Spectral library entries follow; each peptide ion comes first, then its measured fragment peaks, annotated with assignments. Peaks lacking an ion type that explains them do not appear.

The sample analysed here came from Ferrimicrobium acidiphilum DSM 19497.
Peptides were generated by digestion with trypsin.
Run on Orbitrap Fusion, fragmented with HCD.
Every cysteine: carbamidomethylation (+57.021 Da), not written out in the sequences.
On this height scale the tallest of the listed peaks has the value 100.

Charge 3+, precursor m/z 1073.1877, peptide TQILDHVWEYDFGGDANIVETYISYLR
538.300 20 y4
651.383 15 y5
807.446 19 b7
814.446 20 y6
915.496 26 y7
972.929 12 b17-17^2+
993.525 25 b8
1037.984 35 b18^2+
1044.539 59 y8
1122.556 21 b9
1143.608 100 y9
1256.682 17 y10
1285.629 20 b10
1370.739 18 y11
1371.732 19 y11 13C
1400.667 22 b11
1547.700 24 b12
Estimated confidence: very strong

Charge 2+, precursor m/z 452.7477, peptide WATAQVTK
101.071 9 imm(Q)
129.102 13 y1-18
130.086 10 y1-17
147.113 17 y1
159.092 94 imm(W)
201.122 9 int. VT
230.129 34 a2
231.135 6 y2-17
248.161 31 y2
258.122 14 b2
301.151 19 int. TAQ
347.231 22 y3
372.187 16 int. ATAQ
444.236 21 precursor-17^2+
475.288 7 y4
546.324 32 y5
629.357 7 y6-18
647.375 98 y6
700.399 17 y7-18
718.411 100 y7
Estimated confidence: very strong

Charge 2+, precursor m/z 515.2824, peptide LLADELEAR
157.133 1 int. LA-28
175.118 2 y1
185.129 1 int. LA
199.181 39 a2
227.176 21 b2
246.156 4 y2
298.213 2 b3
300.156 1 int. LAD
375.200 4 y3
458.741 2 y8^2+
488.283 5 y4
617.327 11 y5
732.353 21 y6
785.379 1 y7-18
803.390 100 y7
916.474 14 y8
Estimated confidence: very strong